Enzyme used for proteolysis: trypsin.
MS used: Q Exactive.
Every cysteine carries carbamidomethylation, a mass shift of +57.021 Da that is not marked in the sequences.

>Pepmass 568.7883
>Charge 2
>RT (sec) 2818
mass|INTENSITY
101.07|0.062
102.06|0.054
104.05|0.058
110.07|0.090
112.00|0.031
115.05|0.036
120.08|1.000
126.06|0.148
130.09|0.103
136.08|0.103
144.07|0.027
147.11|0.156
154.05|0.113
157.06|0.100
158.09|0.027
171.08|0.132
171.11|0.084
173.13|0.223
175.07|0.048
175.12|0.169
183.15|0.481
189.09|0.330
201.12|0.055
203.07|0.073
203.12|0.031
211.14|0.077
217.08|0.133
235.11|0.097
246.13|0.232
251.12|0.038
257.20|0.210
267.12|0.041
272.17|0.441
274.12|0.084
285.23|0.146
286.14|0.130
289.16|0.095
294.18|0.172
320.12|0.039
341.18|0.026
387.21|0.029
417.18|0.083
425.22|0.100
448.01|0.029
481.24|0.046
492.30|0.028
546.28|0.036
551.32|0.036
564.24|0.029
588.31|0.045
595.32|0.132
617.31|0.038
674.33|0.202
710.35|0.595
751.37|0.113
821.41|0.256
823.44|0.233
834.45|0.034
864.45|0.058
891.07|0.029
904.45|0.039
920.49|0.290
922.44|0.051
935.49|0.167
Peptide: SEPIDGLMFK
Conf.: very high
Molecular formula: C51H81N11O16S; Calculated mass: 1135.5583 Da; Cleavages seen: 7 of 9; Neutral mass: 1135.562 Da
Interpreted peaks: {"147.11": "y1", "294.18": "y2", "425.22": "y3", "595.32": "y5", "710.35": "y6", "823.44": "y7", "920.49": "y8", "217.08": "b2", "130.09": "y1-NH3", "189.09": "a2", "286.14": "a3", "171.11": "int(GL)", "183.15": "int(PI-CO)", "211.14": "int(PI)", "417.18": "int(DGLM)", "102.06": "E immonium", "104.05": "M immonium", "120.08": "F immonium"}